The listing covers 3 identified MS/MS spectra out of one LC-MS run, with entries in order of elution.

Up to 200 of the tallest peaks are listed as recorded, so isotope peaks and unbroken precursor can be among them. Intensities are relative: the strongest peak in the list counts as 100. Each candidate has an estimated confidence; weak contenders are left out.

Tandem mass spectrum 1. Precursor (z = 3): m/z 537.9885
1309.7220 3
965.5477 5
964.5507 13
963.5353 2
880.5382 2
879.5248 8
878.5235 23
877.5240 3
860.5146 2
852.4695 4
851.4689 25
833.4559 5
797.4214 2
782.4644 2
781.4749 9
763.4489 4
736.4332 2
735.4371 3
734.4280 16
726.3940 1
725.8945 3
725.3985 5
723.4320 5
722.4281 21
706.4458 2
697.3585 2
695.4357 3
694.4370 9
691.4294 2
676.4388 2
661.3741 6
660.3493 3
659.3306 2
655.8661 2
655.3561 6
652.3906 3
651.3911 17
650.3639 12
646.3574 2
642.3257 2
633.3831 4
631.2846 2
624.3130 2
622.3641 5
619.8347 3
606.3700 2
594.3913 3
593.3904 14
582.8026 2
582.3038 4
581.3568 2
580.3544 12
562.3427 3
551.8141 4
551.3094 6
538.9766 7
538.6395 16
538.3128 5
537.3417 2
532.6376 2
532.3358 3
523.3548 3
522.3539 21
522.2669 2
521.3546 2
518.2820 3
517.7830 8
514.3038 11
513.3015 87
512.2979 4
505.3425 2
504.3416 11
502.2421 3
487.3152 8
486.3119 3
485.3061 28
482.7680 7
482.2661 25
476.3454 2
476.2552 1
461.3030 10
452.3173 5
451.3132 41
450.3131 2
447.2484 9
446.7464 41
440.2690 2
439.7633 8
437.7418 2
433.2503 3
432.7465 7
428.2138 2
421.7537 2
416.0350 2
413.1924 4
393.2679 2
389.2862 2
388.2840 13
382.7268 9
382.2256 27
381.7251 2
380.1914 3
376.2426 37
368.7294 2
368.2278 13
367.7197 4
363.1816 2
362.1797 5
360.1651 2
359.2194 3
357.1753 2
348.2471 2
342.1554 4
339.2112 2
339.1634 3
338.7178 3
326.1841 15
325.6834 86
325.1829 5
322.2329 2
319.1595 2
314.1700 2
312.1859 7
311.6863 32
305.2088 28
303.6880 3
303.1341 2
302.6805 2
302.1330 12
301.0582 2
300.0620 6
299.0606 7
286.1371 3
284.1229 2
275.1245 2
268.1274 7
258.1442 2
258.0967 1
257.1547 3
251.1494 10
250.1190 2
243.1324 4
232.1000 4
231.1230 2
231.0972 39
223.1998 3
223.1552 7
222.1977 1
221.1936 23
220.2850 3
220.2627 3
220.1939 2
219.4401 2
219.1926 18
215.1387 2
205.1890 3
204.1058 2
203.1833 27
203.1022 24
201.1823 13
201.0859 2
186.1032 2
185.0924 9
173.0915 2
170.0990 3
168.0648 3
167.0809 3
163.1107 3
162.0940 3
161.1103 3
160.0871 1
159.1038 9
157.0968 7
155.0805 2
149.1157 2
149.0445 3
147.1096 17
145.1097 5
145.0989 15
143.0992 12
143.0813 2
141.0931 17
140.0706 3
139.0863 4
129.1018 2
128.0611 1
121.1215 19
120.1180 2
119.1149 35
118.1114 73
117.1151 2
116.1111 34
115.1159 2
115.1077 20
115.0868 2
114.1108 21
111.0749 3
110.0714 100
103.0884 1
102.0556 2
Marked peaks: immonium E = 102.0556; tag reporter = 114.1108; tag reporter = 115.1077; tag reporter = 115.1159; tag reporter = 116.1111; tag reporter = 117.1151; tag reporter = 118.1114; tag reporter = 119.1149; tag reporter = 120.1180; tag reporter = 121.1215; a2 = 203.1022; a2 iso1 = 204.1058; b2 = 231.0972; b2 iso1 = 232.1000; b3-18 = 284.1229; b3 = 302.1330; b3 iso1 = 303.1341; intact tag = 305.2088; y4-18^2 = 338.7178; y4-17^2 = 339.2112; b4^2 = 367.7197; y6^2 = 439.7633; y6^2 iso1 = 440.2690; y1 = 451.3132; y1 iso1 = 452.3173; y2-18 = 504.3416; y2-18 iso1 = 505.3425; y2 = 522.3539; y2 iso1 = 523.3548; y3 = 593.3904; y3 iso1 = 594.3913; y8^2 = 691.4294; y4 = 694.4370; y4 iso1 = 695.4357; b4 = 734.4280; b4 iso1 = 735.4371; y5-18 = 763.4489; y5 = 781.4749; y6-18 = 860.5146; y6 = 878.5235; y6 iso1 = 879.5248
Proposed peptide: TEAK[iTRAQ8plex]PSTAAK[iTRAQ8plex]
Confidence in the match: firm, 99%
Calculated mass: 1610.9453 Da
Matched intensity: 30%
Taxon: Penaeus vannamei

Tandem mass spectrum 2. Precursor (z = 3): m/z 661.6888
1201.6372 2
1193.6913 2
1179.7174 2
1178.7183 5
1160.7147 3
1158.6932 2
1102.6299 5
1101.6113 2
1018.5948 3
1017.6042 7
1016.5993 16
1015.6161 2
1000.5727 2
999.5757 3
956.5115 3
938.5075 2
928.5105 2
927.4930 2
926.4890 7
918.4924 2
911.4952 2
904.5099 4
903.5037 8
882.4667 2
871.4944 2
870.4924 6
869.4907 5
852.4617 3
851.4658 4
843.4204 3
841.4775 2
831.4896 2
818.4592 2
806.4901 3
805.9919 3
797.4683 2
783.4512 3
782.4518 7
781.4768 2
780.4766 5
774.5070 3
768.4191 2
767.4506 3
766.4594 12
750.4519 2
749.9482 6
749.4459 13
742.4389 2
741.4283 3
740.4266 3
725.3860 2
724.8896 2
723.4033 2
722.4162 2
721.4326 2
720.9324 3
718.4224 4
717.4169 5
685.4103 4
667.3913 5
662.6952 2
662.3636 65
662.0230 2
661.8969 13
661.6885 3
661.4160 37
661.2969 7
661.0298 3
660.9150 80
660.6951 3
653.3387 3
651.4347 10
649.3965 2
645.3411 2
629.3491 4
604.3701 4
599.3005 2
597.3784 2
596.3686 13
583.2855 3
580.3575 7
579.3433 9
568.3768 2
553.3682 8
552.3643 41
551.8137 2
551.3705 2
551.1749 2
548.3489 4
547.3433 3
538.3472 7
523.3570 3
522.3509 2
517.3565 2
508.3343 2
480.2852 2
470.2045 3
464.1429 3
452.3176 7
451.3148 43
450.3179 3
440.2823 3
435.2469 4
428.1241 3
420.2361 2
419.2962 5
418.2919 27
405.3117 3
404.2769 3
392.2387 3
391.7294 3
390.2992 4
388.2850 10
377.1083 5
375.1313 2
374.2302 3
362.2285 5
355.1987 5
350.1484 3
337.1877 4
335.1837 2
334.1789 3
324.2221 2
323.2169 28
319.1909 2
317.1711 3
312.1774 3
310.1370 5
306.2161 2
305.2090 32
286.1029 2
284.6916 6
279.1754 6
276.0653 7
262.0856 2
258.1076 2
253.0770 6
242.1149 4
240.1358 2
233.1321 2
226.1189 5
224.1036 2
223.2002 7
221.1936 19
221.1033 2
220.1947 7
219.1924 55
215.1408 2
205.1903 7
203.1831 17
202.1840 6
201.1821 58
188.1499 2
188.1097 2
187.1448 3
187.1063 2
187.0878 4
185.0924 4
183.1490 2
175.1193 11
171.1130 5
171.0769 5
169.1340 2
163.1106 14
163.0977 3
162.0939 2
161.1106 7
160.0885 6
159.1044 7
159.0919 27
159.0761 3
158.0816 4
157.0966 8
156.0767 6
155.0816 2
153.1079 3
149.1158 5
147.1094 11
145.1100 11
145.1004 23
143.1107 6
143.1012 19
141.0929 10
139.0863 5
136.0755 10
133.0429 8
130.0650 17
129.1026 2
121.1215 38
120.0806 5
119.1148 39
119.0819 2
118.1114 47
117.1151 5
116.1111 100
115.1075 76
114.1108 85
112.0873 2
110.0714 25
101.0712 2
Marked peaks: tag reporter = 114.1108; tag reporter = 115.1075; tag reporter = 116.1111; tag reporter = 117.1151; tag reporter = 118.1114; tag reporter = 119.1148; tag reporter = 121.1215; immonium C(cam) = 133.0429; immonium Y = 136.0755; immonium W = 159.0919; internal C[Carbamidomethyl]DV = 375.1313; b3^2 = 391.7294; a1 = 405.3117; b4^2 = 435.2469; y1 = 451.3148; y1 iso1 = 452.3176; internal STC[Carbamidomethyl]D = 464.1429; y2 = 552.3643; y2 iso1 = 553.3682; a2 = 568.3768; b2-17 = 579.3433; b2 = 596.3686; y3 = 651.4347; precursor^3 = 661.6885; precursor^3 iso1 = 662.0230; y4-17 = 749.4459; y4-17 iso1 = 750.4519; y4 = 766.4594; b3 = 782.4518; b3 iso1 = 783.4512; b4-18 = 851.4658; b4-18 iso1 = 852.4617; b4 = 869.4907; y5 = 926.4890; y5 iso1 = 927.4930; b5-18 = 938.5075; b5 = 956.5115
Proposed peptide: K[iTRAQ8plex]YWSSTC[Carbamidomethyl]DVTK[iTRAQ8plex]
Confidence in the match: good, 85%
Next best: [iTRAQ8plex]-KYWSSTC[Carbamidomethyl]DVTK[iTRAQ8plex], speculative, 15%
The fragments leave the site open.
Calculated mass: 1982.0393 Da
Matched intensity: 38%
Taxon: Penaeus vannamei

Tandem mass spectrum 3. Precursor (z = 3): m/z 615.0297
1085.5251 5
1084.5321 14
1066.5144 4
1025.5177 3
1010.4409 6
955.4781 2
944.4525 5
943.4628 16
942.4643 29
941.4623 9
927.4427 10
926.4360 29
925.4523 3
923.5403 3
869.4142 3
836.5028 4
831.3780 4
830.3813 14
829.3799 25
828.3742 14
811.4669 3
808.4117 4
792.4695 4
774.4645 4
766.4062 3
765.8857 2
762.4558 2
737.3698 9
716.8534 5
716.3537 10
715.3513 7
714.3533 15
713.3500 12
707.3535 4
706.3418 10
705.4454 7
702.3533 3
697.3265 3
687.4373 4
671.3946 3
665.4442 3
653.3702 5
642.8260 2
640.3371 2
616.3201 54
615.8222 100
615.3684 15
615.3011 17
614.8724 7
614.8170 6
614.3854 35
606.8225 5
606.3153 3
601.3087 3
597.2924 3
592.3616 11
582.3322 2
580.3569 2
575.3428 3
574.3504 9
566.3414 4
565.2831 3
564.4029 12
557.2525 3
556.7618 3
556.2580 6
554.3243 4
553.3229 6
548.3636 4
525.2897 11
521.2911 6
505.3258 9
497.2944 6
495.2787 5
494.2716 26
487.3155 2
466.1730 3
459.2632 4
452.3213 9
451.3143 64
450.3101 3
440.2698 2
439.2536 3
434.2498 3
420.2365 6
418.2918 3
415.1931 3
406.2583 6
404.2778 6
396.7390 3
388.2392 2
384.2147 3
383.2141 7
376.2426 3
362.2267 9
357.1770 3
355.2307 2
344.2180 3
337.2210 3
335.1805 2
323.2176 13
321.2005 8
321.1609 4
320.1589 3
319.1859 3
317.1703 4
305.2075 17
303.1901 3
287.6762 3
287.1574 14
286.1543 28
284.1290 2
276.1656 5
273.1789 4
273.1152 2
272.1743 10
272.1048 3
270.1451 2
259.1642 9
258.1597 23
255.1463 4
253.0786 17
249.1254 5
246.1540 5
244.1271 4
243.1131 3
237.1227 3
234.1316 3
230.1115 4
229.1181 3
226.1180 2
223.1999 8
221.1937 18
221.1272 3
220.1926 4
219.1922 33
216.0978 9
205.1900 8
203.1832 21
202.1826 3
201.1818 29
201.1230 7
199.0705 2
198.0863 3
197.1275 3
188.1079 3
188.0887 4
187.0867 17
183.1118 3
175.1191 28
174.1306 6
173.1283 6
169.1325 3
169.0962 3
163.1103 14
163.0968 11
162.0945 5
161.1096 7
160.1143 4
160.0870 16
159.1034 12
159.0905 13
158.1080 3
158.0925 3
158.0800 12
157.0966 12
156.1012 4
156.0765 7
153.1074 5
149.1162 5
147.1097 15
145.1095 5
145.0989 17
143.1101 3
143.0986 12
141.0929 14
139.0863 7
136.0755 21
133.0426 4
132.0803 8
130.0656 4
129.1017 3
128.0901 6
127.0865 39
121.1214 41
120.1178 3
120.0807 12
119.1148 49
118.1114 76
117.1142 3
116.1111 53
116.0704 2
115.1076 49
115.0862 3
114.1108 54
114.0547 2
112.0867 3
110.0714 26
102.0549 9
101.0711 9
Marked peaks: immonium Q = 101.0711; tag reporter = 114.1108; tag reporter = 115.1076; tag reporter = 116.1111; tag reporter = 117.1142; tag reporter = 118.1114; tag reporter = 119.1148; tag reporter = 120.1178; tag reporter = 121.1214; b1 = 406.2583; y1 = 451.3143; y1 iso1 = 452.3213; b2-18 = 487.3155; b2 = 505.3258; y2 = 564.4029; b3-18 = 574.3504; b3 = 592.3616; y3 = 665.4442; b4-18 = 687.4373; b4 = 705.4454; y4-17 = 762.4558; b5-18 = 774.4645; b5 = 792.4695; y5 = 836.5028; y6 = 923.5403
Proposed peptide: [iTRAQ8plex]-TVSLSQSGNTLK[iTRAQ8plex]
Confidence in the match: good, 90%
Calculated mass: 1842.0672 Da
Matched intensity: 25%
Taxon: Penaeus vannamei

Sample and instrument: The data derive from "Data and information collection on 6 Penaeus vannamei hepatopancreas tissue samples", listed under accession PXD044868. Sample source (organism): Penaeus vannamei. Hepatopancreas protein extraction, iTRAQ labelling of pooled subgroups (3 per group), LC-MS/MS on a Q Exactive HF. Experimental condition: material: hepatopancreas; treatment: white spot syndrome virus infection; time: 12 h post infection. Protein cleavage by trypsin. The mass spectrometer was Q Exactive HF.